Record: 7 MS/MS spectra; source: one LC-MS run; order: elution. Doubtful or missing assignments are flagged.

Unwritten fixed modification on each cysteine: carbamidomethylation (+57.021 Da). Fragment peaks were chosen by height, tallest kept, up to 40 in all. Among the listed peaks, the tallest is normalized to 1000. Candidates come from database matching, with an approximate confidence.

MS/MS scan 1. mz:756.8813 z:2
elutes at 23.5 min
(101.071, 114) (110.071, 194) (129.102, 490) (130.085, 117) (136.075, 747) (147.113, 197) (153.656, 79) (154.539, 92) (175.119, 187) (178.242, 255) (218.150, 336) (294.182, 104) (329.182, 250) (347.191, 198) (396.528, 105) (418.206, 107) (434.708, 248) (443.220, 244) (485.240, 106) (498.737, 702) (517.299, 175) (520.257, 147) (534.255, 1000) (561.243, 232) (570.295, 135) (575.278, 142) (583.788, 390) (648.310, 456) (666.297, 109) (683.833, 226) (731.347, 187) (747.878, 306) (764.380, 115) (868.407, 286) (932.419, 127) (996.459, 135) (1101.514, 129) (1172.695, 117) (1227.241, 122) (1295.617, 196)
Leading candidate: RW[Oxidation]SDGLHQAVEAK (likely, 70%)
Assignments:
(101.071, 114)[Imm-Q] (110.071, 194)[Imm-H] (129.102, 490)[y1-H2O] (130.085, 117)[y1-NH3] (136.075, 747)[none] (147.113, 197)[y1] (153.656, 79)[none] (154.539, 92)[none] (175.119, 187)[none] (178.242, 255)[none] (218.150, 336)[y2] (294.182, 104)[none] (329.182, 250)[y3-H2O] (347.191, 198)[y3] (396.528, 105)[none] (418.206, 107)[none] (434.708, 248)[b7++] (443.220, 244)[none] (485.240, 106)[none] (498.737, 702)[b8++] (517.299, 175)[y5] (520.257, 147)[none] (534.255, 1000)[b9++] (561.243, 232)[b4] (570.295, 135)[none] (575.278, 142)[b10-NH3++] (583.788, 390)[b10++] (648.310, 456)[b11++] (666.297, 109)[none] (683.833, 226)[b12++] (731.347, 187)[b6] (747.878, 306)[precursor-H2O++] (764.380, 115)[none] (868.407, 286)[b7] (932.419, 127)[none] (996.459, 135)[b8] (1101.514, 129)[none] (1172.695, 117)[none] (1227.241, 122)[none] (1295.617, 196)[b11]

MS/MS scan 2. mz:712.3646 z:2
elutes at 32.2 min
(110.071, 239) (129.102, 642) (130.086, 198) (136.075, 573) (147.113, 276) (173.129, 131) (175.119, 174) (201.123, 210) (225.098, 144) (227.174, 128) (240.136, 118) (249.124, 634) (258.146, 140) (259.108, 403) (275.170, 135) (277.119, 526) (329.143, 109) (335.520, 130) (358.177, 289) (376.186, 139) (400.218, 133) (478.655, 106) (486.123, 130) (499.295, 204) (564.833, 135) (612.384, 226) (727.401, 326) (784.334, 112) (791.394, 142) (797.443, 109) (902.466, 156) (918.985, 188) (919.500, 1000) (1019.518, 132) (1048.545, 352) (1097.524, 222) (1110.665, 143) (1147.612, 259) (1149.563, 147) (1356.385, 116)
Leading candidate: [Delta:H(2)C(2)]-YSVEPYRVEQK (very likely, 85%)
Cleavages seen: 5 of 10
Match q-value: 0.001
Order not shown by the fragments: Y1-S2, P5-E9
Assignments:
(110.071, 239)[none] (129.102, 642)[y1-H2O] (130.086, 198)[y1-NH3] (136.075, 573)[Imm-Y] (147.113, 276)[y1] (173.129, 131)[none] (175.119, 174)[none] (201.123, 210)[none] (225.098, 144)[none] (227.174, 128)[none] (240.136, 118)[none] (249.124, 634)[a2] (258.146, 140)[y2-NH3] (259.108, 403)[b2-H2O] (275.170, 135)[y2] (277.119, 526)[b2] (329.143, 109)[none] (335.520, 130)[none] (358.177, 289)[b3-H2O] (376.186, 139)[b3] (400.218, 133)[none] (478.655, 106)[none] (486.123, 130)[none] (499.295, 204)[none] (564.833, 135)[none] (612.384, 226)[none] (727.401, 326)[none] (784.334, 112)[none] (791.394, 142)[none] (797.443, 109)[none] (902.466, 156)[y7-NH3] (918.985, 188)[none] (919.500, 1000)[y7] (1019.518, 132)[none] (1048.545, 352)[y8] (1097.524, 222)[none] (1110.665, 143)[none] (1147.612, 259)[y9] (1149.563, 147)[b9] (1356.385, 116)[none]

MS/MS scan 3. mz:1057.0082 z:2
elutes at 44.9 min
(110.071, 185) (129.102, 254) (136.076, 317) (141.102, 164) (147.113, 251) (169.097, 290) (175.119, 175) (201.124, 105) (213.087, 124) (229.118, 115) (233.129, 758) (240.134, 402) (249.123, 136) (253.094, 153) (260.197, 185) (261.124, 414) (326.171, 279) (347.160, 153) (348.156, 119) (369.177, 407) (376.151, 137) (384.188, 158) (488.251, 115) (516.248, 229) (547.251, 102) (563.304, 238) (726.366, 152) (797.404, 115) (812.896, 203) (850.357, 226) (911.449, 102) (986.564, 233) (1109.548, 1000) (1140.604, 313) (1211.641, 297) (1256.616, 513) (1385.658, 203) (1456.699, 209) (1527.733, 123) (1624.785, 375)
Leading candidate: IDPYPAAEFPTNAYSTDIK (near certain, 99%)
Cleavages seen: 14 of 18
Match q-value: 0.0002
Order not shown by the fragments: I1-D2, P10-T11, S15-D17
Assignments:
(110.071, 185)[none] (129.102, 254)[y1-H2O] (136.076, 317)[Imm-Y] (141.102, 164)[int PA-CO] (147.113, 251)[y1] (169.097, 290)[int PA] (175.119, 175)[none] (201.124, 105)[a2] (213.087, 124)[int DP] (229.118, 115)[b2] (233.129, 758)[int PY-CO] (240.134, 402)[int PAA] (249.123, 136)[none] (253.094, 153)[none] (260.197, 185)[y2] (261.124, 414)[int PY] (326.171, 279)[b3] (347.160, 153)[none] (348.156, 119)[int AEF] (369.177, 407)[int PAAE] (376.151, 137)[int DPY] (384.188, 158)[int PTNA] (488.251, 115)[none] (516.248, 229)[int PAAEF] (547.251, 102)[int PTNAY] (563.304, 238)[y5] (726.366, 152)[y6] (797.404, 115)[y7] (812.896, 203)[y15++] (850.357, 226)[none] (911.449, 102)[y8] (986.564, 233)[none] (1109.548, 1000)[y10] (1140.604, 313)[none] (1211.641, 297)[none] (1256.616, 513)[y11] (1385.658, 203)[y12] (1456.699, 209)[y13] (1527.733, 123)[y14] (1624.785, 375)[y15]

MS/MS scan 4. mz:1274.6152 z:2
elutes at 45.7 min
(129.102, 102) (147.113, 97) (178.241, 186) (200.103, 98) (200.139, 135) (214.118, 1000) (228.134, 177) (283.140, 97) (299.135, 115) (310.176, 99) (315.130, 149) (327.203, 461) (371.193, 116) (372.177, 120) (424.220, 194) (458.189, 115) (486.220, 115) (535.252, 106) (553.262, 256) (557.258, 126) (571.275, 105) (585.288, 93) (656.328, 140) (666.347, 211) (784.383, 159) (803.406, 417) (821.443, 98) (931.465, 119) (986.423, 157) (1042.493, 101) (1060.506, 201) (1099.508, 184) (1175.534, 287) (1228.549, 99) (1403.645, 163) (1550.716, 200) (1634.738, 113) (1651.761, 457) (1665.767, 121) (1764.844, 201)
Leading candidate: VNIE[Methyl]DAQITFEVDEQHIENYK (likely, 70%) or VNIED[Methyl]AQITFEVDEQHIENYK (long shot, 15%)
Assignments, assuming the first:
(129.102, 102)[y1-H2O] (147.113, 97)[y1] (178.241, 186)[none] (200.103, 98)[int AQ] (200.139, 135)[int NI-CO] (214.118, 1000)[b2] (228.134, 177)[int NI] (283.140, 97)[none] (299.135, 115)[none] (310.176, 99)[y2] (315.130, 149)[int DAQ] (327.203, 461)[b3] (371.193, 116)[int NIE[Methyl]] (372.177, 120)[int IE[Methyl]D] (424.220, 194)[y3] (458.189, 115)[int E[Methyl]DAQ] (486.220, 115)[int NIE[Methyl]D] (535.252, 106)[y4-H2O] (553.262, 256)[y4] (557.258, 126)[none] (571.275, 105)[none] (585.288, 93)[b5] (656.328, 140)[b6] (666.347, 211)[y5] (784.383, 159)[b7] (803.406, 417)[y6] (821.443, 98)[none] (931.465, 119)[y7] (986.423, 157)[none] (1042.493, 101)[y8-H2O] (1060.506, 201)[y8] (1099.508, 184)[none] (1175.534, 287)[y9] (1228.549, 99)[none] (1403.645, 163)[y11] (1550.716, 200)[y12] (1634.738, 113)[y13-NH3] (1651.761, 457)[y13] (1665.767, 121)[none] (1764.844, 201)[y14]

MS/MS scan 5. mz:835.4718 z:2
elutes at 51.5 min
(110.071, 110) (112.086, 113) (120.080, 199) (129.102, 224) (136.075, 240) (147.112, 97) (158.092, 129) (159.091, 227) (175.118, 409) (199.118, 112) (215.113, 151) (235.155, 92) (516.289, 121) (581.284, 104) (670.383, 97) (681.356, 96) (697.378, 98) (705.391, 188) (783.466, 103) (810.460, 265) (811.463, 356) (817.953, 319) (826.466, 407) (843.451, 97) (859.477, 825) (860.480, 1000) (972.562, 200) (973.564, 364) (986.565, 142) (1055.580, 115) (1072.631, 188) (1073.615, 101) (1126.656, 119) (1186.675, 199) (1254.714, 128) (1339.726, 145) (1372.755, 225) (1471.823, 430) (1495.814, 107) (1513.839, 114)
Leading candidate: unidentified

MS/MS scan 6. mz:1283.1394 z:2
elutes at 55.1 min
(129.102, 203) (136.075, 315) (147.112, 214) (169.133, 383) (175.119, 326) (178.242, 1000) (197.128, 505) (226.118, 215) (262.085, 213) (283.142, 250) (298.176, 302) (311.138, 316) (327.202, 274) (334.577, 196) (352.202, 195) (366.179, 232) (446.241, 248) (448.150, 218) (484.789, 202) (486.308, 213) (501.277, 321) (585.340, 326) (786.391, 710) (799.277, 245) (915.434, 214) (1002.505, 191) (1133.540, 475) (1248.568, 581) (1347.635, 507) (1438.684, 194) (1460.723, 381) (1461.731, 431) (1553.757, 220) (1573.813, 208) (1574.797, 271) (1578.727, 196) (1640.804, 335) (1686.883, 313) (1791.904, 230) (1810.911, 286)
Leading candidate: VLNM[Oxidation]ADGCLLLVDAFEGPMPQTR via the M+2 peak (very likely, 90%)
Cleavages seen: 11 of 22
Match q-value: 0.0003
Order not shown by the fragments: V1-N3, M4-C8, A14-F15, G17-M19, P20-T22
Assignments:
(129.102, 203)[none] (136.075, 315)[none] (147.112, 214)[none] (169.133, 383)[none] (175.119, 326)[y1] (178.242, 1000)[none] (197.128, 505)[none] (226.118, 215)[none] (262.085, 213)[none] (283.142, 250)[none] (298.176, 302)[none] (311.138, 316)[none] (327.202, 274)[b3] (334.577, 196)[none] (352.202, 195)[none] (366.179, 232)[none] (446.241, 248)[none] (448.150, 218)[int NM[Oxidation]AD] (484.789, 202)[none] (486.308, 213)[none] (501.277, 321)[y4] (585.340, 326)[none] (786.391, 710)[y7] (799.277, 245)[none] (915.434, 214)[y8] (1002.505, 191)[none] (1133.540, 475)[y10] (1248.568, 581)[y11] (1347.635, 507)[y12] (1438.684, 194)[none] (1460.723, 381)[y13] (1461.731, 431)[y13 M+1] (1553.757, 220)[none] (1573.813, 208)[y14] (1574.797, 271)[none] (1578.727, 196)[none] (1640.804, 335)[none] (1686.883, 313)[y15] (1791.904, 230)[none] (1810.911, 286)[none]

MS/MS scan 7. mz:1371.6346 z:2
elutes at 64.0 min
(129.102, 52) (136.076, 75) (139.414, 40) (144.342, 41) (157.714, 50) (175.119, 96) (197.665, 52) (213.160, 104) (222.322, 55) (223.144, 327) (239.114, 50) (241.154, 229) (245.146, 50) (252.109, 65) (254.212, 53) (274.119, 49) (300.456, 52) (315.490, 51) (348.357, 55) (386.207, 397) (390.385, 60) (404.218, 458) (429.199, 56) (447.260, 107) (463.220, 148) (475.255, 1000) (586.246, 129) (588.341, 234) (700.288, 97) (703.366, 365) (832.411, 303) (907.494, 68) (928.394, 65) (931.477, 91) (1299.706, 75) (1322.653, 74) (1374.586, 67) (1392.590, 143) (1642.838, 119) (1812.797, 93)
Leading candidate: [Delta:H(2)C(2)]-LTYALDEVGYSIAQTYEVNHTEEA (toss-up, 40%)
Assignments:
(129.102, 52)[none] (136.076, 75)[Imm-Y] (139.414, 40)[none] (144.342, 41)[none] (157.714, 50)[none] (175.119, 96)[none] (197.665, 52)[none] (213.160, 104)[a2] (222.322, 55)[none] (223.144, 327)[b2-H2O] (239.114, 50)[int HT] (241.154, 229)[b2] (245.146, 50)[none] (252.109, 65)[int NH] (254.212, 53)[none] (274.119, 49)[none] (300.456, 52)[none] (315.490, 51)[none] (348.357, 55)[none] (386.207, 397)[b3-H2O] (390.385, 60)[none] (404.218, 458)[b3] (429.199, 56)[int ALDE] (447.260, 107)[a4] (463.220, 148)[int YALD] (475.255, 1000)[b4] (586.246, 129)[y5] (588.341, 234)[b5] (700.288, 97)[y6] (703.366, 365)[b6] (832.411, 303)[b7] (907.494, 68)[none] (928.394, 65)[y8] (931.477, 91)[b8] (1299.706, 75)[none] (1322.653, 74)[none] (1374.586, 67)[y12-NH3] (1392.590, 143)[none] (1642.838, 119)[none] (1812.797, 93)[none]

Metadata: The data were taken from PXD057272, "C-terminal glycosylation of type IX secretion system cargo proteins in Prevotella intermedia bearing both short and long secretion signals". The sample material stems from Prevotella intermedia ATCC 25611 = DSM 20706. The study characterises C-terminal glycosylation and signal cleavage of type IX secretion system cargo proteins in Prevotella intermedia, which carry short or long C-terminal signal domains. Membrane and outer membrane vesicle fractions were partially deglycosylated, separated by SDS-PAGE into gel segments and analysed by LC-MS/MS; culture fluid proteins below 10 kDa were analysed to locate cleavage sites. Recorded for this sample: strain: ATCC 25611; medium: brain-heart infusion and tryptic soy broth with hemin, vitamin K and cysteine; time: 24 h growth. Protease used: trypsin. The peptides were measured on Orbitrap Fusion Lumos.